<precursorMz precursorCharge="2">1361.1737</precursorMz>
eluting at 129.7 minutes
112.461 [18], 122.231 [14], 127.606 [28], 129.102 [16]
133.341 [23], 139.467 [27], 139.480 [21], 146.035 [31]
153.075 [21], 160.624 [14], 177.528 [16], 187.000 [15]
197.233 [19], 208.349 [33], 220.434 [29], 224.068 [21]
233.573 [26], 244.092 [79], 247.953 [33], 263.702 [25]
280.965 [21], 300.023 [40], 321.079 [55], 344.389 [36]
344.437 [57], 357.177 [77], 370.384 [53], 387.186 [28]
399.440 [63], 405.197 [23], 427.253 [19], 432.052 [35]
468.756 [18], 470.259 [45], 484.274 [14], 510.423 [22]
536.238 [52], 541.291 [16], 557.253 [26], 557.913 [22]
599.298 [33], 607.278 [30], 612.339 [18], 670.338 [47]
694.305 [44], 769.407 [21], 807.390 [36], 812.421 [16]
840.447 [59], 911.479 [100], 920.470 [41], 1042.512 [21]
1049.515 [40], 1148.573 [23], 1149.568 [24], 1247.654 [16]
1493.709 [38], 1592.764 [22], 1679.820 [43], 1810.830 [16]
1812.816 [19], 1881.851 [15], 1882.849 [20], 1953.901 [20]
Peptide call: DQIIEAVAAMSVMDVVELISAMEEK
Confidence in the match: 0.99
Competing matches: -
Mass error: +0.2 ppm; Intensity explained: 51%; Bonds covered: 20 of 24; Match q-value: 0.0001; Protein match: Large ribosomal subunit protein bL12 (rplL, P0A7K4); Precursor neutral mass: 2720.333 Da; Order taken from the database: D1-Q2, M13-D14, E23-K25
Peaks accounted for: 911.479 (b(9)) | 244.092 (b(2)) | 357.177 (b(3)) | 840.447 (b(8)) | 536.238 (y(4)) | 670.338 (b(6)) | 470.259 (b(4)) | 694.305 (y(6)) | 1679.820 (y(15)) | 920.470 (y(8)) | 1049.515 (y(9)) | 1493.709 (y(13)) | 807.390 (y(7)) | 599.298 (b(5)) | 607.278 (y(5)) | 387.186 (y(3)-H2O) | 1149.568 (y(10) M+1) | 1148.573 (y(10)) | 405.197 (y(3)) | 1592.764 (y(14)) | 769.407 (b(7)) | 1042.512 (b(10)) | 427.253 (internal-IIEA) | 1247.654 (y(11)) | 1810.830 (y(16)) | 129.102 (y(1)-H2O) | 484.274 (internal-QIIE)

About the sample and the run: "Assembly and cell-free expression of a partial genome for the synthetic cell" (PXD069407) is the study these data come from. Sample conditions: material: cell-free expression reaction (PURE system); time: 16 h at 37 °C; extract: tryptic digest. The proteins had been digested by trypsin. Instrument for these spectra: Q Exactive.